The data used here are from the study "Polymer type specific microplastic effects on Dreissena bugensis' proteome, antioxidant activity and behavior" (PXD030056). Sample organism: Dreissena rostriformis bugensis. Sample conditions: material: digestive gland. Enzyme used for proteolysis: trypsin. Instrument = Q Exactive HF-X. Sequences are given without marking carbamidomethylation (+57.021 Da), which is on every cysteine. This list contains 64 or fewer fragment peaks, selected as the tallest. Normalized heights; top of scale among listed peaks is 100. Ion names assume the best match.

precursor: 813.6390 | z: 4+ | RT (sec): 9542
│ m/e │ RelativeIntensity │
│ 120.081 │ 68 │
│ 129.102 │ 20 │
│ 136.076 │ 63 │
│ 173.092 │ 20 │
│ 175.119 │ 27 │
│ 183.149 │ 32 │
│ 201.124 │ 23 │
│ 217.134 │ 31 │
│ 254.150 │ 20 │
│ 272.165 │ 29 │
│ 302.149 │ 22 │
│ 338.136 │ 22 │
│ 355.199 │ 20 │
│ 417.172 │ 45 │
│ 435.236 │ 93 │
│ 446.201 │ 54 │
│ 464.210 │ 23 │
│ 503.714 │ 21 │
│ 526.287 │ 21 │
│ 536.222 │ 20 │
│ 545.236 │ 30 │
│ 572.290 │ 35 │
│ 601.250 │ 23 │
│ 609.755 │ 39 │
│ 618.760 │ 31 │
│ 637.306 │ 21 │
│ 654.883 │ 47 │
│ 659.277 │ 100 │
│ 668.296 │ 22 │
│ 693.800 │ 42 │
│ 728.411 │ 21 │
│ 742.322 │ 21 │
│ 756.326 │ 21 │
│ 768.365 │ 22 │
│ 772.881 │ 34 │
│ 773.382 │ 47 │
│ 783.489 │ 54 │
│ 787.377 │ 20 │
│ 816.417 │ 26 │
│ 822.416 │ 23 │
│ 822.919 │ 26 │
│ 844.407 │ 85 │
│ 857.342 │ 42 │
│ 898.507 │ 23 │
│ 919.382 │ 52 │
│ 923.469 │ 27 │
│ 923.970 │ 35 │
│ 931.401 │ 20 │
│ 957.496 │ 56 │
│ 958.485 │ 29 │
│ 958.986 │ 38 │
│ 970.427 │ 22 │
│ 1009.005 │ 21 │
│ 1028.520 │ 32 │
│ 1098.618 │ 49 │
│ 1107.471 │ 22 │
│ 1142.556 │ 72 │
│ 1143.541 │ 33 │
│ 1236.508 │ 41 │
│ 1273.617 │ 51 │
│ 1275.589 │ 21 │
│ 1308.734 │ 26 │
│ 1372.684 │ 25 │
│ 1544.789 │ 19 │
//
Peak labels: 175.12 (y1 +R), 435.24 (y3 +PY), 572.29 (y4 +H), 787.38 (y6 +NT), 844.41 (y7 +G), 957.50 (y8 +L), 1028.52 (y9 +A), 1142.56 (y10 +N), 1273.62 (y11 +M), 637.31 (y11^2+), 1372.68 (y12 +V), 1544.79 (y14 +TA), 772.88 (y14^2+), 822.42 (y15^2+ +V), 659.28 (b6), 756.33 (b7 +P), 919.38 (b8 +Y), 136.08 (Imm-Y), 773.38 (y14^2+ isotope), 822.92 (y15^2+ isotope)
Interpretation: SQDRGDPYTTEVASTVTAVMNALGNTHPYR (0.99)
Modifications: none
Backbone bonds with an ion: 15 of 29
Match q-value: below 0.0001
Observed mass: 3250.527 Da